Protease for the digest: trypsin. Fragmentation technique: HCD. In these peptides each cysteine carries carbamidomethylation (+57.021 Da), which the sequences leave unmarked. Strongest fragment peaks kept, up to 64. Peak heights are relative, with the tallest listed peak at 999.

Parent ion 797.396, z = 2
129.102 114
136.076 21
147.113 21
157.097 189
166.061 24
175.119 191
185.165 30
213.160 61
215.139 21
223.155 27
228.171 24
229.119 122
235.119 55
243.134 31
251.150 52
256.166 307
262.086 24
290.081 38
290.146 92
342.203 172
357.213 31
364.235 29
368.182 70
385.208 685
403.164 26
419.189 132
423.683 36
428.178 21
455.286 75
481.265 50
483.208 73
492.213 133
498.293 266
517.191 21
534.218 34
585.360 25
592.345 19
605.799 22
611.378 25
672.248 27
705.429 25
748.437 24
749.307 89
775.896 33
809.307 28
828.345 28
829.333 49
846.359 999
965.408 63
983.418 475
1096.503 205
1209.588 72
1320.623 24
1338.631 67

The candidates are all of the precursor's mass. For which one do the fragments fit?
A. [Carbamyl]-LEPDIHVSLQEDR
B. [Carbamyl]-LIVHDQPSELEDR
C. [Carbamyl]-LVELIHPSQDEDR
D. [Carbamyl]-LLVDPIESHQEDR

C, i.e. [Carbamyl]-LVELIHPSQDEDR.

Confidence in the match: 0.99
Assigned peaks: a1 129.10, b1 157.10, y1 175.12, int EL-CO 215.14, int IH-CO 223.16, a2 228.17, int VE 229.12, int HP 235.12, int EL 243.13, int IH 251.15, b2 256.17, y2 290.15, int VEL 342.20, a3 357.21, int LIH 364.24, b3 385.21, y3 419.19, y7^2+ 423.68, int PSQD 428.18, int VELI 455.29, y8-H2O^2+ 483.21, y8^2+ 492.21, b4 498.29, y4-NH3 517.19, y4 534.22, b5 611.38, int PSQDED 672.25, b6 748.44, y6 749.31, y7-H2O 828.35, y7-NH3 829.33, y7 846.36, y8-H2O 965.41, y8 983.42, y9 1096.50, y10 1209.59, y11-H2O 1320.62, y11 1338.63